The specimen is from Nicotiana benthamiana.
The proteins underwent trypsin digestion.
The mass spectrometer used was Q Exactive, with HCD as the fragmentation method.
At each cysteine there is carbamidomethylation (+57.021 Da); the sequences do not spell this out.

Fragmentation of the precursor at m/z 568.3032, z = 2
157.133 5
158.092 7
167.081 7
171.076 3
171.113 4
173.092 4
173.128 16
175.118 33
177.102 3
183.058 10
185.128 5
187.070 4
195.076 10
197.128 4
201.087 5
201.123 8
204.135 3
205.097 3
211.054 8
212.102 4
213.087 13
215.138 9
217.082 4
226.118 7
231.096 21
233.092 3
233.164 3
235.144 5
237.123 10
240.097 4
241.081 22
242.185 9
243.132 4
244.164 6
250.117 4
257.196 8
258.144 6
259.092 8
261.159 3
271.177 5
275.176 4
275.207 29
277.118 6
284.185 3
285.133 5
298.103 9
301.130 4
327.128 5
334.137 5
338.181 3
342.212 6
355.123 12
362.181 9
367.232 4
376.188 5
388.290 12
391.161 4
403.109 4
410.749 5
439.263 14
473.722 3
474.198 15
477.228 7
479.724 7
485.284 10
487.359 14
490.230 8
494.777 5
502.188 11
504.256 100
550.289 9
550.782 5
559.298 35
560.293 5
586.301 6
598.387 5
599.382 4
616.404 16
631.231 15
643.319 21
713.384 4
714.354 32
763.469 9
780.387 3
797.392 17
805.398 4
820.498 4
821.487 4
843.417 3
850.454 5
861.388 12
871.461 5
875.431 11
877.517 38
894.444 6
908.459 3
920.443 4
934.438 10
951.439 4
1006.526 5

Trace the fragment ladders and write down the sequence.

The precursor, m/z 568.3032 with charge state 2+, has neutral mass 1134.592 Da.

In the y series, reading runs from the C-terminus and begins at water plus a proton (19.018):
y2 275.207: +256.189 = possibly K + K
y3 388.290: +113.083 = L/I
y4 487.359: +99.069 = V
y5 616.404: +129.045 = E
y6 763.469: +147.065 = F
y7 820.498: +57.029 = G
y8 877.517: +57.019 = G
From the final y ion to the whole peptide (MH+): 258.08 = possibly E + E

Series: b; read from: N-terminus; start: a proton (1.007):
b2 259.092: +258.085 = possibly E + E
b? 861.388: +602.296 = a gap that this step does not resolve
(MH+ - H2O) less the final b ion: 256.20 = possibly K + K

These steps get as far as [258.085 Da]GGFEVL[256.189 Da], leaving the gaps open. L = Leu or Ile.

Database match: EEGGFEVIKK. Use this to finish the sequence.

- EE: calculated 258.085, observed 258.085
- KK: calculated 256.190, observed 256.189
Whole peptide: calculated 1134.592 Da, measured 1134.592.

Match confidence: 99%
Fragment assignments: 231.10 is a2, 241.08 is b2-H2O, 257.20 is y2-H2O, 259.09 is b2, 275.21 is y2, 298.10 is b3-H2O, 334.14 is internal-GFE, 355.12 is b4-H2O, 376.19 is internal-FEV, 388.29 is y3, 391.16 is internal-EGGF, 410.75 is y7++, 439.26 is y8++, 487.36 is y4, 494.78 is y9-H2O++, 502.19 is b5-H2O, 559.30 is parent-H2O++, 598.39 is y5-H2O, 599.38 is y5-NH3, 616.40 is y5, 631.23 is b6-H2O, 763.47 is y6, 820.50 is y7, 861.39 is b8, 877.52 is y8